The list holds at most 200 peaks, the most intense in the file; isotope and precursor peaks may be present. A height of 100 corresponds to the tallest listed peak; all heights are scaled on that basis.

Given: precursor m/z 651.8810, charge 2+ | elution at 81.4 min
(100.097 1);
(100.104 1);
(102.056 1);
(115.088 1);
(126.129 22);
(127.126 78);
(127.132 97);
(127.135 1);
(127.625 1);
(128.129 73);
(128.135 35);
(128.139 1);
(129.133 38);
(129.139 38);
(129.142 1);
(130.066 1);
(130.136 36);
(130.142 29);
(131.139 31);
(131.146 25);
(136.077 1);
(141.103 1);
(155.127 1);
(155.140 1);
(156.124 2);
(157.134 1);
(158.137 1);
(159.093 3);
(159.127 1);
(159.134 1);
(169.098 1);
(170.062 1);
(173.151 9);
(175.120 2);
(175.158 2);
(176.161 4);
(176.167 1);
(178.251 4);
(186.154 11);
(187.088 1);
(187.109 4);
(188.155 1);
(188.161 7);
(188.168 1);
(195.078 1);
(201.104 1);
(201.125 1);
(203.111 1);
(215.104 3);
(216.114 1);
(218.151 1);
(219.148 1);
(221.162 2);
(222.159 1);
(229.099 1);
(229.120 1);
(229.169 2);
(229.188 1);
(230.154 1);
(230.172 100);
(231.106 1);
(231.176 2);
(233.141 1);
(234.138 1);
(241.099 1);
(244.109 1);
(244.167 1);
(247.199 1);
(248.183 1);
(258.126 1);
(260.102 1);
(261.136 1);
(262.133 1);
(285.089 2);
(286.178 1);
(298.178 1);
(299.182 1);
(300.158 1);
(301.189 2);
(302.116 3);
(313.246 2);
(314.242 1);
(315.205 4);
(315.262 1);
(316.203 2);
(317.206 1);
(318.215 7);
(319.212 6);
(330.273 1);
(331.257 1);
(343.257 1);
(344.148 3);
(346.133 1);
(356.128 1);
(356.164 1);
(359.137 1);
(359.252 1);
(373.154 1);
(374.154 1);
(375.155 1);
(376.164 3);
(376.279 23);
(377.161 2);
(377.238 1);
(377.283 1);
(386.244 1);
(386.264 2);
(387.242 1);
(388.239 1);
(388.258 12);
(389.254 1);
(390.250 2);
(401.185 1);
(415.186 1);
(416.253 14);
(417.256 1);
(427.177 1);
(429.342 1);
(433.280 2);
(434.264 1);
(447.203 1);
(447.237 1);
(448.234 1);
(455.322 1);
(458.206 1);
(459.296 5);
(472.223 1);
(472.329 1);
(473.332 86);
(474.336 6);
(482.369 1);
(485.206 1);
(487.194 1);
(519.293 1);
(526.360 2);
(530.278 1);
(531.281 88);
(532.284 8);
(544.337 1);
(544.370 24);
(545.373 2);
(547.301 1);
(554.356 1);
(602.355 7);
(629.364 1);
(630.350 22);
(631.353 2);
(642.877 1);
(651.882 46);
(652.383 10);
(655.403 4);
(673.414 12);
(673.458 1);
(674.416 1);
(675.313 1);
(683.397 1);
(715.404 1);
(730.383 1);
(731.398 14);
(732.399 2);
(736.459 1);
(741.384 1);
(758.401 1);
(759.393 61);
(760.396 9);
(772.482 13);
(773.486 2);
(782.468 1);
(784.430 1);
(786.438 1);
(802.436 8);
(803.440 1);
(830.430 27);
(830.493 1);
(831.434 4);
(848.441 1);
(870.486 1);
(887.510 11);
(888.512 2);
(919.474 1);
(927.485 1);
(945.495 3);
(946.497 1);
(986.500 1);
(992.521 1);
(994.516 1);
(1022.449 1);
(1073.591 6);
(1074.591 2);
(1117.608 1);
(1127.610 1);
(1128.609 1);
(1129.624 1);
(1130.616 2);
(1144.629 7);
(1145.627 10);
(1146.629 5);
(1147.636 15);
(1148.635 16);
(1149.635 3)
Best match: [TMT6plex]-WDVEAPK[TMT6plex] (confidence 99%)
Formula: C55[13C]8H97N11[15N]2O16; Monoisotopic mass: 1301.7385 Da; Share of listed intensity explained: 84%; Source protein: nitrite reductase (cytochrome; ammonia-forming) (Dhaf_4234, B8FUH1); Location: 410-416; Measured neutral mass: 1301.747 Da
Assignments:
- 102.056: imm E
- 126.129: reporter ion
- 127.126: reporter ion
- 127.132: reporter ion
- 127.135: reporter ion
- 128.129: reporter ion
- 128.135: reporter ion
- 128.139: reporter ion
- 129.133: reporter ion
- 129.139: reporter ion
- 129.142: reporter ion
- 130.136: reporter ion
- 130.142: reporter ion
- 131.139: reporter ion
- 131.146: reporter ion
- 141.103: int AP-CO
- 159.093: imm W
- 169.098: int AP
- 187.109: int DV-CO
- 201.125: int VE-CO
- 215.104: int DV
- 229.120: int VE
- 230.172: cleaved tag
- 231.176: cleaved tag iso1
- 300.158: int VEA
- 344.148: int DVE
- 359.252: y1-NH3
- 376.279: y1
- 377.283: y1 iso1
- 388.258: a1
- 415.186: int DVEA
- 416.253: b1
- 417.256: b1 iso1
- 455.322: y2-H2O
- 473.332: y2
- 474.336: y2 iso1
- 526.360: y3-H2O
- 531.281: b2
- 532.284: b2 iso1
- 544.370: y3
- 545.373: y3 iso1
- 602.355: a3
- 630.350: b3
- 631.353: b3 iso1
- 642.877: parent-H2O²⁺
- 651.882: parent²⁺
- 652.383: parent²⁺ iso1
- 655.403: y4-H2O
- 673.414: y4
- 674.416: y4 iso1
- 731.398: a4
- 732.399: a4 iso1
- 741.384: b4-H2O
- 759.393: b4
- 760.396: b4 iso1
- 772.482: y5
- 773.486: y5 iso1
- 802.436: a5
- 803.440: a5 iso1
- 830.430: b5
- 831.434: b5 iso1
- 870.486: y6-NH3
- 887.510: y6
- 888.512: y6 iso1
- 927.485: b6

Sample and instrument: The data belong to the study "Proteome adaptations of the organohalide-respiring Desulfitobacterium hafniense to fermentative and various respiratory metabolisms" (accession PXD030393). Sample origin: Desulfitobacterium hafniense DCB-2. Conditions of this sample: strain: DCB-2; material: cells; extract: OFF-Gel peptide fraction; fraction: 01. Proteins were subjected to digestion with trypsin. For these measurements the instrument was Orbitrap Fusion Lumos and fragmentation was done by HCD.